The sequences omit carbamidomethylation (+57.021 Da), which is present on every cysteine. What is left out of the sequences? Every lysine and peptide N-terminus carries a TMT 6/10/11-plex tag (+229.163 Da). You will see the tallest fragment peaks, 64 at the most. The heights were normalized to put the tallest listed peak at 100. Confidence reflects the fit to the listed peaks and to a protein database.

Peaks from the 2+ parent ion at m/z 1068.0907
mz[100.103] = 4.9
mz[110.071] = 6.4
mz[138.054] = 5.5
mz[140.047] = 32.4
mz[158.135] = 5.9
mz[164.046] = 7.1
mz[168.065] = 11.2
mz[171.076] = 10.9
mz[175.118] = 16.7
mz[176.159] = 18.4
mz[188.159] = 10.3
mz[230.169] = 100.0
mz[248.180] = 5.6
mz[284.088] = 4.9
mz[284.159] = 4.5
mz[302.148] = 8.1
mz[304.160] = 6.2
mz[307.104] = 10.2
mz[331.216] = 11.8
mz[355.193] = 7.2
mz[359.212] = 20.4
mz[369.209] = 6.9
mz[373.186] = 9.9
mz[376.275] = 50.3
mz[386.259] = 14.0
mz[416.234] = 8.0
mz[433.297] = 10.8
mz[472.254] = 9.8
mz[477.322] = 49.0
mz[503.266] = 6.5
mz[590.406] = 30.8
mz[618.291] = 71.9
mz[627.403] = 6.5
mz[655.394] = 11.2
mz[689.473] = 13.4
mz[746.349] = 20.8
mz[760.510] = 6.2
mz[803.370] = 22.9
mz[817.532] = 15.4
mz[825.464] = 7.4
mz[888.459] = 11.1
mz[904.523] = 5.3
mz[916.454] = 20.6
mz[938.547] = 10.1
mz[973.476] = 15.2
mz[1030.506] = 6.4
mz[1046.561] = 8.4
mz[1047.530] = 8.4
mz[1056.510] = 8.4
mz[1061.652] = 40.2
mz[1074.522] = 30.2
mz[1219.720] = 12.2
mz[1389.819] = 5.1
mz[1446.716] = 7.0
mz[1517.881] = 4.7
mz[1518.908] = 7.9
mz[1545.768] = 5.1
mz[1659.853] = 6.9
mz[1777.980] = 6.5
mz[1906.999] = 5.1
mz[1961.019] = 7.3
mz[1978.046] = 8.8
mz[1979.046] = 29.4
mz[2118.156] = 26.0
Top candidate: EGSDQGLGTPFGAVITK
Confidence: very strong, 99%
Lower-ranked matches: none
PTMs: only the fixed ones | Monoisotopic mass: 2134.1676 Da | Backbone bonds with an ion: 15 of 16 | Organism: Nematostella vectensis | Precursor neutral mass: 2134.167 Da | Order taken from the database: P10-F11
Peak labels:
- 230.17: cleaved tag
- 302.15: PFG internal
- 331.22: a1
- 359.21: b1
- 369.21: LGTP internal
- 373.19: PFGA internal
- 376.28: y1
- 416.23: b2
- 472.25: PFGAV internal
- 477.32: y2
- 503.27: b3
- 590.41: y3
- 618.29: b4
- 689.47: y4
- 746.35: b5
- 760.51: y5
- 803.37: b6
- 817.53: y6
- 888.46: a7
- 916.45: b7
- 973.48: b8
- 1056.51: b9-H2O
- 1061.65: y8
- 1074.52: b9
- 1219.72: y10
- 1389.82: y12
- 1517.88: y13
- 1545.77: b14

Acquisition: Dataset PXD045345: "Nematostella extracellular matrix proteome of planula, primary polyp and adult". Species sampled: Nematostella vectensis. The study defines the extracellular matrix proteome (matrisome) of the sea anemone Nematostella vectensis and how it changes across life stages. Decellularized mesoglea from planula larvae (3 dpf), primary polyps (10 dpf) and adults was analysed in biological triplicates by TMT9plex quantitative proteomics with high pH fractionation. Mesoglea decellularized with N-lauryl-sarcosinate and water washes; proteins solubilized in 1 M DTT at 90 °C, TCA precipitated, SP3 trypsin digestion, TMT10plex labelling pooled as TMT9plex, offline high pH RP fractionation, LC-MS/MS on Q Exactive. The digesting enzyme was trypsin. The mass spectrometer was Q Exactive.